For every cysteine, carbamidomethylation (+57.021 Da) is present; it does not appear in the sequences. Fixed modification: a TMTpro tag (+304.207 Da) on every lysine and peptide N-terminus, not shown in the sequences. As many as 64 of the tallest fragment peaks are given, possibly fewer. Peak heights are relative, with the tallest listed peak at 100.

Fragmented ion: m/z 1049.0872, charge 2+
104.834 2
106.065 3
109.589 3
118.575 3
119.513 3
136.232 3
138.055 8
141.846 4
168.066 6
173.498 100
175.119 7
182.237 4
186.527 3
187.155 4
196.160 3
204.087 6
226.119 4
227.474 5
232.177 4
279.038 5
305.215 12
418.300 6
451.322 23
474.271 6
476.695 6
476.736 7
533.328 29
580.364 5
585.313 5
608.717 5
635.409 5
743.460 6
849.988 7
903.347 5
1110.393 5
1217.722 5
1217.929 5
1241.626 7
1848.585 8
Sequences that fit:
  LDPILCDCILEK (0.99)
Modified residues: only the fixed ones
Calculated mass: 2096.1507 Da
Error: +4.4 ppm
Matched intensity: 26%
Protein's organism: Mus musculus
Neutral mass: 2096.160 Da
Order taken from the database: P3-I4, C6-L10
Labelled peaks: 533.328 is b2; 451.322 is y1; 305.215 is cleaved tag; 1241.626 is y7; 743.460 is b4; 418.300 is b1; 580.364 is y2

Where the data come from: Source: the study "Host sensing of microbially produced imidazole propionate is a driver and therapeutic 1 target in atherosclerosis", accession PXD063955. Sample: Mus musculus. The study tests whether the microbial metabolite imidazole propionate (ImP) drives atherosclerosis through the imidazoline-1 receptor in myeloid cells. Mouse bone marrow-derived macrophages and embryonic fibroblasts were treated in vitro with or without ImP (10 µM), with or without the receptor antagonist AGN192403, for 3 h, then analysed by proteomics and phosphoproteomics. Proteins were cut into peptides with trypsin. Setup: Orbitrap Fusion, HCD.